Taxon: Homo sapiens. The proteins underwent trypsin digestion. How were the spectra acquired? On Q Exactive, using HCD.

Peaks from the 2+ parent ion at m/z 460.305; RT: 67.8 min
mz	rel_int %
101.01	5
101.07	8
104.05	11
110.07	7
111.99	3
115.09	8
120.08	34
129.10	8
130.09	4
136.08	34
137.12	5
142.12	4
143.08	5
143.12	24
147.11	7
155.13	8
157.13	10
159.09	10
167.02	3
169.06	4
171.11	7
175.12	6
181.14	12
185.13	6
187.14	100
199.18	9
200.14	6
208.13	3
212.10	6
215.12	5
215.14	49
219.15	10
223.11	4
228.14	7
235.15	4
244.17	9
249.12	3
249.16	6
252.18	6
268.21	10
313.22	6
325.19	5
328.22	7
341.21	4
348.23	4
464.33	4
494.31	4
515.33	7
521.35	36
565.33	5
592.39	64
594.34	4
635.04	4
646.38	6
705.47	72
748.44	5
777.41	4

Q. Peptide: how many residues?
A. Peptide length = 9 residues.

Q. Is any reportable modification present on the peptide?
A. Yes, the peptide carries a heavy SILAC label on R9.

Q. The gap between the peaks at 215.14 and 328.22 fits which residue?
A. Peak-to-peak difference 113.08; matches leucine or isoleucine (L/I), residue mass 113.08.

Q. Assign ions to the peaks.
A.
181.14 → y1 +R[Label:13C(6)]
252.18 → y2 +A
464.33 → y4 +VI
521.35 → y5 +G
592.39 → y6 +A
705.47 → y7 +L
215.14 → b2 +TL
328.22 → b3 +L
235.15 → y2-NH3
348.23 → y3-NH3
187.14 → a2
157.13 → LA-CO internal
185.13 → LA internal
228.14 → AGV internal

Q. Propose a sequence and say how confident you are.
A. TLLAGVIAR[Label:13C(6)]
Certainty: 99%
Close rivals: none in contention

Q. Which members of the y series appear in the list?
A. y1, y2, y4, y5, y6 and y7.

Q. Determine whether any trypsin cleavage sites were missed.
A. It has none.

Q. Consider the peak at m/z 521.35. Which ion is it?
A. The signal at m/z 521.35 is annotated y5: the last 5 residues (GVIAR), charge 1+.